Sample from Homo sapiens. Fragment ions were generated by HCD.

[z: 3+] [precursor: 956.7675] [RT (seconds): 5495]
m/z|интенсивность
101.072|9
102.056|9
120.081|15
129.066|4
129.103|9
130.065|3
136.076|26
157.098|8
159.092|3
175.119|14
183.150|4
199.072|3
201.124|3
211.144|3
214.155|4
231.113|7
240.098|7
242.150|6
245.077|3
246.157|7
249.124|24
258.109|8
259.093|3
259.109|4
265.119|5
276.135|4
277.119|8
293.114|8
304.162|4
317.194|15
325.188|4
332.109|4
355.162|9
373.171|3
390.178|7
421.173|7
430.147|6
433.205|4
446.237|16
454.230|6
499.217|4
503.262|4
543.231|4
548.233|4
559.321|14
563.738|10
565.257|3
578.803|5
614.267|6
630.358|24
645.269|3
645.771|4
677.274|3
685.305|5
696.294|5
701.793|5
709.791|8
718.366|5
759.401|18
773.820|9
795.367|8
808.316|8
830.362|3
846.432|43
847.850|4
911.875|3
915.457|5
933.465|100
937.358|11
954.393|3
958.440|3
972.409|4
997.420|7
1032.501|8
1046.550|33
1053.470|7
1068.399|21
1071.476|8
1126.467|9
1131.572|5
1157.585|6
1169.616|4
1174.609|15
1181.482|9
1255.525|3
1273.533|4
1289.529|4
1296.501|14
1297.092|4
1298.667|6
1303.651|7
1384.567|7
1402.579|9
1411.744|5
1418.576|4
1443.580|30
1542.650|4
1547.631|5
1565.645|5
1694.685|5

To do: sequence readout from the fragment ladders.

The 3+ precursor at m/z 956.7675 corresponds to a neutral mass of 2867.281 Da.

y ions: C-terminus first, starting mass water plus a proton (19.018):
y1 175.119: +156.101 = R
y2 246.157: +71.038 = A
y3 317.194: +71.037 = A
y4 446.237: +129.043 = E
y5 559.321: +113.084 = L/I
y6 630.358: +71.037 = A
y7 759.401: +129.043 = E
y8 846.432: +87.031 = S
y9 933.465: +87.033 = S
y10 1046.550: +113.085 = L/I
y11 1174.609: +128.059 = Q
y12 1303.651: +129.042 = E
What is left from the last y ion to MH+: 1564.64 = residues left unassigned

b ladder (N-terminus first), start = proton (1.007):
b2 277.119: +276.112 = tentatively E + F, order unknown
b? 972.409: +695.290 = residues left unassigned
b? 1071.476: +99.067 = V
b? 1273.533: +202.057 = tentatively D + S, order unknown
b? 1402.579: +129.046 = E
b? 1565.645: +163.066 = Y
b? 1694.685: +129.040 = E

What the steps support is {276.112}{695.290}V{202.057}EYEQLSSEALEAAR; they leave the rest open. L = Leu or Ile.

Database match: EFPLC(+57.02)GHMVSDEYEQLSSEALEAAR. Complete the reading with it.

- EF: calculated 276.111, observed 276.112
- PLC(+57.02)GHM: calculated 695.288, observed 695.290
- SD: calculated 202.059, observed 202.057
Peptide mass: 2867.274 Da (calculated).

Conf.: very strong
Annotated peaks: 175.12 [y1], 246.16 [y2], 317.19 [y3], 446.24 [y4], 559.32 [y5], 630.36 [y6], 759.40 [y7], 846.43 [y8], 933.47 [y9], 1046.55 [y10], 1174.61 [y11], 1303.65 [y12], 277.12 [b2], 972.41 [b8], 1071.48 [b9], 1273.53 [b11], 1402.58 [b12], 701.79 [b12++], 1565.65 [b13], 1694.69 [b14], 847.85 [b14++], 911.88 [b15++], 915.46 [y9-H2O], 1157.59 [y11-NH3], 578.80 [y11-H2O++], 259.11 [b2-H2O], 954.39 [b8-H2O], 1053.47 [b9-H2O], 1255.53 [b11-H2O], 1384.57 [b12-H2O], 1547.63 [b13-H2O], 102.06 [a1], 249.12 [a2], 183.15 [PL-CO internal], 201.12 [LS internal], 211.14 [PL internal], 214.16 [QL-CO internal], 240.10 [EQ-H2O internal], 242.15 [QL internal], 245.08 [DE internal], 258.11 [EQ internal], 265.12 [EY-CO internal], 293.11 [EY internal], 332.11 [SDE internal], 421.17 [YEQ internal], 565.26 [PLC(+57.02)GH internal], 696.29 [PLC(+57.02)GHM internal], 101.07 [imm. Q], 120.08 [imm. F], 136.08 [imm. Y]